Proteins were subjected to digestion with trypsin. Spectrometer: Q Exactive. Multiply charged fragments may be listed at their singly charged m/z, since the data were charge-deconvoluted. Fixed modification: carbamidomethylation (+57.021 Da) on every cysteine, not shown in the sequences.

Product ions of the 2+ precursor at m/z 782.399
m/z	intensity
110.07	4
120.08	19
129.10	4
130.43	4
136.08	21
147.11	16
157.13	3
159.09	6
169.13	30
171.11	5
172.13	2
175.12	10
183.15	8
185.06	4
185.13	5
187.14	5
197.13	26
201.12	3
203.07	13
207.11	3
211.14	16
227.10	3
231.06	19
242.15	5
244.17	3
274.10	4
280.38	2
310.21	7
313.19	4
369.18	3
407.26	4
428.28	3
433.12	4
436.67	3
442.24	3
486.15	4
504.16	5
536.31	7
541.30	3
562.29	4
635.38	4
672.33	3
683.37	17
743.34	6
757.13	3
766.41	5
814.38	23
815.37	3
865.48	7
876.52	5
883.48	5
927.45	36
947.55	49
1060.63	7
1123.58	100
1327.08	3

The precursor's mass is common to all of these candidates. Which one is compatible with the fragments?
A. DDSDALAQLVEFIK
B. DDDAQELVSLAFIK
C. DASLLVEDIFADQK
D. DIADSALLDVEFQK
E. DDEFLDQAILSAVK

DDSDALAQLVEFIK, choice A. Matches (b and y ions) = 10 for A, 3 for B, 2 for C, 1 for D and 2 for E.

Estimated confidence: 0.99
Matched peaks: 147.11 = y1 +K, 407.26 = y3 +FI, 536.31 = y4 +E, 635.38 = y5 +V, 876.52 = y7 +QL, 947.55 = y8 +A, 1060.63 = y9 +L, 231.06 = b2 +DD, 433.12 = b4 +SD, 504.16 = b5 +A, 129.10 = y1-18, 486.15 = b5-18, 203.07 = a2, 274.10 = int. SDA, 313.19 = int. LAQ, 120.08 = immonium F